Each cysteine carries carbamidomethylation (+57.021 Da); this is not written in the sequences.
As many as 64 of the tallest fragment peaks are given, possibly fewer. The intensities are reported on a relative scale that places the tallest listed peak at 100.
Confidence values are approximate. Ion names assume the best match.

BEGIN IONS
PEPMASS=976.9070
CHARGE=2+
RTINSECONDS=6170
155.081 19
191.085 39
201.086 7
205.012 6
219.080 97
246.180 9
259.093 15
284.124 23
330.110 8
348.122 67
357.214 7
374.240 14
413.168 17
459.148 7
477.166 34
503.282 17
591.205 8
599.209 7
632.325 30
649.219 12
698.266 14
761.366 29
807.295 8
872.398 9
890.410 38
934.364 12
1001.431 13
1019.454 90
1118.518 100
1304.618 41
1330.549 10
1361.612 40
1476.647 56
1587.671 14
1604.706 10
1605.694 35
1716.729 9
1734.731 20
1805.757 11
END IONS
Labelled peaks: 246.180 y2 +VK, 374.240 y3 +Q, 503.282 y4 +E, 632.325 y5 +E, 761.366 y6 +E, 890.410 y7 +E, 1019.454 y8 +E, 1118.518 y9 +V, 1361.612 y11 +GW, 1476.647 y12 +N(deam), 1605.694 y13 +E, 1734.731 y14 +E, 1805.757 y15 +A, 219.080 b2 +M(ox)A, 348.122 b3 +E, 477.166 b4 +E, 649.219 b6 +N(deam)G, 934.364 b8 +WV, 357.214 y3-17, 872.398 y7-18, 1001.431 y8-18, 1587.671 y13-18, 1716.729 y14-18, 155.081 b2-64, 284.124 b3-64, 330.110 b3-18, 413.168 b4-64, 459.148 b4-18, 191.085 a2, 201.086 internal AE, 259.093 internal EE
Best match: M(ox)AEEN(deam)GWVEEEEEQVK 99%
PTMs: oxidation on M1 and deamidation on N5; Chemical formula: C81H121N19O35S; Theoretical neutral mass: 1951.7993 Da; Error: +0.1 ppm; Matched intensity: 90%; Bonds covered: 14 of 15; Species: Aquifex aeolicus; Stretches of unproven order: V15-K16

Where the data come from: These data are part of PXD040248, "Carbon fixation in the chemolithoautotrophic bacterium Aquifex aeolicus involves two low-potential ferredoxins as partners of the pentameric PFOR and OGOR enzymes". Species: Aquifex aeolicus. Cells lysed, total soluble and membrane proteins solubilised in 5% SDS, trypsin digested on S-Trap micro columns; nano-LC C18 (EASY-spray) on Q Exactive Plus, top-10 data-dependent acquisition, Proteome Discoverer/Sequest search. Recorded for this sample: strain: VF5; material: cells; medium: SME mineral medium with thiosulfate under H2/CO2; time: late exponential phase; extract: total protein extract (5% SDS), S-Trap digestion. Peptides were generated by digestion with trypsin. These are HCD spectra.